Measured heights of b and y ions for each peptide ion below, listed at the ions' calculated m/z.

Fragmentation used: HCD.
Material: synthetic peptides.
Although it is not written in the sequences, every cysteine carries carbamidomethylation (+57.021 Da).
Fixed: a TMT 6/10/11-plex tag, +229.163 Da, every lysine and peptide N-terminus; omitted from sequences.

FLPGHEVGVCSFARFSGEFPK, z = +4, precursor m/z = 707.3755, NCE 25
237.1679 2 "y2^2+"
376.2757 2 "y1"
377.2386 1 "b1"
391.2315 3 "b5^2+"
455.7528 9 "b6^2+"
473.3285 5 "y2"
490.3227 3 "b2"
505.2870 5 "b7^2+"
533.7978 3 "b8^2+"
583.3320 2 "b9^2+"
644.3969 2 "b4"
663.3473 1 "b10^2+"
707.8876 100 "y10^2+"
736.3683 2 "b18^3+"
751.4037 1 "y11^2+"
785.3912 4 "b19^3+"
831.4190 4 "y12^2+"
880.9532 2 "y13^2+"
909.4639 8 "y14^2+"
958.9982 5 "y15^2+"
1023.5195 2 "y16^2+"

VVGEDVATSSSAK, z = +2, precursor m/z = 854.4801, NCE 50
329.2386 100 "b1"
376.2757 19 "y1"
428.3070 24 "b2"
447.3128 7 "y2"
485.3285 13 "b3"
534.3448 4 "y3"
614.3711 10 "b4"
621.3769 3 "y4"
708.4089 2 "y5"
729.3980 42 "b5"
828.4664 3 "b6"
899.5035 1 "b7"

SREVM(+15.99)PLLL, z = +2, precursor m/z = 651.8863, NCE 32
132.1019 3 "y1"
245.1860 15 "y2"
317.2022 1 "b1"
351.2108 3 "b4^2+"
424.7285 20 "b5^2+"
455.3228 10 "y4"
473.2549 12 "b6^2+"
529.7969 100 "b7^2+"
586.3390 92 "b8^2+"
602.3582 3 "y5"
701.4266 4 "y6"
848.4498 10 "b5"
1058.5865 6 "b7"

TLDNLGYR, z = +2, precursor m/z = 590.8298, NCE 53
175.1190 71 "y1"
331.2179 45 "b1"
338.1823 9 "y2"
395.2037 12 "y3"
444.3019 25 "b2"
508.2878 7 "y4"
559.3289 100 "b3"
622.3307 27 "y5"
673.3718 39 "b4"
737.3577 3 "y6"
786.4559 3 "b5"
850.4418 2 "y7"

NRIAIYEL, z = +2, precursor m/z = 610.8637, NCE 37
132.1019 16 "y1"
261.1445 5 "y2"
342.7213 36 "b4^2+"
344.2131 3 "b1"
399.2634 38 "b5^2+"
424.2078 3 "y3"
480.7950 60 "b6^2+"
500.3142 8 "b2"
537.2919 2 "y4"
545.3163 100 "b7^2+"
613.3983 3 "b3"
684.4354 15 "b4"
797.5195 23 "b5"
877.5142 3 "y7"
960.5828 10 "b6"
1089.6254 6 "b7"

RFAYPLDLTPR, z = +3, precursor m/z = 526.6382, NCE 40
175.1190 20 "y1"
193.6393 17 "b1^2+"
267.1735 7 "b2^2+"
272.1717 21 "y2"
302.6920 15 "b3^2+"
373.2194 8 "y3"
384.2237 21 "b4^2+"
386.2713 7 "b1"
406.2372 4 "y7^2+"
432.7501 32 "b5^2+"
486.3035 56 "y4"
489.2921 11 "b6^2+"
533.3397 4 "b2"
546.8056 100 "b7^2+"
601.3304 42 "y5"
603.3477 8 "b8^2+"
604.3768 14 "b3"
653.8715 3 "b9^2+"
714.4145 27 "y6"
767.4402 26 "b4"
811.4672 35 "y7"
864.4929 2 "b5"
974.5306 3 "y8"
977.5770 1 "b6"
1045.5676 2 "y9"
1092.6040 12 "b7"
1192.6361 3 "y10"
1205.6880 1 "b8"

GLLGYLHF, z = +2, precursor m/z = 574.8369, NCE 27
303.1452 60 "y2"
400.2757 3 "b2"
416.2292 7 "y3"
492.2974 100 "b7^2+"
513.3598 4 "b3"
570.3813 7 "b4"
579.2925 1 "y4"
636.3140 1 "y5"
733.4446 35 "b5"
846.5287 93 "b6"

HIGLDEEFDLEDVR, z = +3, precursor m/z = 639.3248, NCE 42
175.1190 24 "y1"
184.1182 3 "b1^2+"
240.6602 3 "b2^2+"
269.1710 23 "b3^2+"
274.1874 100 "y2"
325.7130 5 "b4^2+"
367.2291 84 "b1"
383.2265 44 "b5^2+"
389.2143 9 "y3"
447.7478 8 "b6^2+"
480.3132 21 "b2"
512.2690 2 "b7^2+"
518.2569 8 "y4"
537.3347 38 "b3"
631.3409 19 "y5"
650.4187 7 "b4"
746.3679 13 "y6"
765.4457 15 "b5"
893.4363 7 "y7"
894.4882 6 "b6"
1022.4789 2 "y8"
1023.5308 2 "b7"

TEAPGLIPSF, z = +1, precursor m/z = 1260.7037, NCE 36
253.1183 4 "y2"
331.2179 18 "b1"
350.1711 11 "y3"
460.2605 96 "b2"
463.2551 2 "y4"
531.2976 87 "b3"
628.3503 9 "b4"
685.3718 100 "b5"
730.4134 1 "y7"
798.4559 100 "b6"
911.5400 21 "b7"